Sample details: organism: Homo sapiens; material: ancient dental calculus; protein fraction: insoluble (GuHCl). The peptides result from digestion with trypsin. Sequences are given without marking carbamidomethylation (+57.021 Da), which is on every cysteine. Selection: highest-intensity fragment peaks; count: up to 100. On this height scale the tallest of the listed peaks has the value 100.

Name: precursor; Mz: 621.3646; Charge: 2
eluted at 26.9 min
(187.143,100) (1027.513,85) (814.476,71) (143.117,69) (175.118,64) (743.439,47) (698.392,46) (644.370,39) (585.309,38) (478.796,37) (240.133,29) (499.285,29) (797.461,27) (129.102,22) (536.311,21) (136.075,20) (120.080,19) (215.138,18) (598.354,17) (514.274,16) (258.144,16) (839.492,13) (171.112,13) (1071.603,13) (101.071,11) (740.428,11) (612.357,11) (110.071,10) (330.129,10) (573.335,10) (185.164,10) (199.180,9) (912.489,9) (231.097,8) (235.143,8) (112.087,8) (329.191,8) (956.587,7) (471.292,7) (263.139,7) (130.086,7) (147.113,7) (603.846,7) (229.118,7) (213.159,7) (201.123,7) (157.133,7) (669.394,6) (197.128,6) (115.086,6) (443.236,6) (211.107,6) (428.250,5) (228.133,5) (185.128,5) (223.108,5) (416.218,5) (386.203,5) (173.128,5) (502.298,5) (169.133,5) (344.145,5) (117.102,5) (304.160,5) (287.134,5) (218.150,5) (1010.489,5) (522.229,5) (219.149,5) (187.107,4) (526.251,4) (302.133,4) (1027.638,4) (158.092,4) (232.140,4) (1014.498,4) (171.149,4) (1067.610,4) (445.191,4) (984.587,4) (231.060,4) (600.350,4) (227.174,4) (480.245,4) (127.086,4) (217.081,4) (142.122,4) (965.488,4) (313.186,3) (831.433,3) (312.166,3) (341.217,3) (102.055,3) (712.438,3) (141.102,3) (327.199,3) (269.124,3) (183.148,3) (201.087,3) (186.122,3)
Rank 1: GIEKAVAAVVER
Probability: 0.99
Alternative assignments: none in contention
Modifications: none
Elemental formula: C54H96N16O17
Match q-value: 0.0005
Precursor neutral mass: 1240.715 Da
Residues the ladder does not order: G1-I2, E3-K4
Fragment annotation:
ion	m/z
imm E	102.055
imm R-NH3	112.087
a2	143.117
y1-NH3	158.092
b2	171.112
y1	175.118
y2-NH3	287.134
y2	304.160
int. AVAA	313.186
int. VAAV	341.217
y3-NH3	386.203
b4	428.250
a5	471.292
b5	499.285
y4	502.298
y10²⁺	536.311
y5	573.335
b6	598.354
prec-H2O²⁺	612.357
y6	644.370
b7	669.394
a8	712.438
b8	740.428
y7	743.439
y8	814.476
b9	839.492
b11	1067.610
y10	1071.603